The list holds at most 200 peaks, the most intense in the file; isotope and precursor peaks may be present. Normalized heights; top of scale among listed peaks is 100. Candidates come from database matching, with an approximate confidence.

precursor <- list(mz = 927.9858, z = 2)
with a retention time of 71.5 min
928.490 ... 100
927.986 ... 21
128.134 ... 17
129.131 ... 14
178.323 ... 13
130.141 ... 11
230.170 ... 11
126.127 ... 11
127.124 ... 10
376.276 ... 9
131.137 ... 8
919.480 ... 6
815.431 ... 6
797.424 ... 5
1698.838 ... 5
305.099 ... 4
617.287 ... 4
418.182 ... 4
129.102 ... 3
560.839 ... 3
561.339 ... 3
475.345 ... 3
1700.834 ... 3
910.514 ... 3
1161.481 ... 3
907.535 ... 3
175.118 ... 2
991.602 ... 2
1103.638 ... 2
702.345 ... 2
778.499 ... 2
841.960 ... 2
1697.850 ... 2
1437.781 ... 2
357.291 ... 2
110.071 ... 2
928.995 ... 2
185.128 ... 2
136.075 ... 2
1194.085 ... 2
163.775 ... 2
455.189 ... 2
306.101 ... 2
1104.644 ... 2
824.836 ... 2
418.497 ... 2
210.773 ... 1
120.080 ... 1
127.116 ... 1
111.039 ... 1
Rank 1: [+42.0106]-MMLSTEGREGFVVK[+229.1629], 99%
Modified residues: acetylation on the N-terminus and a TMT 6/10/11-plex tag on K14 | Molecular formula: C78[13C]4H136N19[15N]O24S2 | Calculated monoisotopic mass: 1853.9582 Da | Mass error: -0.6 ppm | Intensity explained: 46% | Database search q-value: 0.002 | Source protein: Heterogeneous nuclear ribonucleoprotein H2 (HNRNPH2, P55795) | Protein positions: 1-14
Peak identities:
y1 +K[+229.1629] 376.276
y2 +V 475.345
y5 +GFV 778.499
y6 +E 907.535
y8++ +GR 560.839
y11 +STE 1437.781
b2 +[+42.0106]-MM 305.099
b3 +L 418.182
y8-NH3 1103.638
prec-NH3++ 919.480
prec++ 927.986
imm(F) 120.080
tag ion 230.170
reporter 126.127
reporter 127.124
reporter 128.134
reporter 129.131
reporter 130.141
reporter 131.137
b2 isotope 306.101
y8++ isotope 561.339
y8-NH3 isotope 1104.644

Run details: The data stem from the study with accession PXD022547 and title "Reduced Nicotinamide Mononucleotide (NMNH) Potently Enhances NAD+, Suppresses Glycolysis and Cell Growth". Sample organism: Homo sapiens. Experimental condition: material: cultured cells. The proteins underwent trypsin digestion. Instrument: Orbitrap Fusion Lumos; fragmentation: HCD.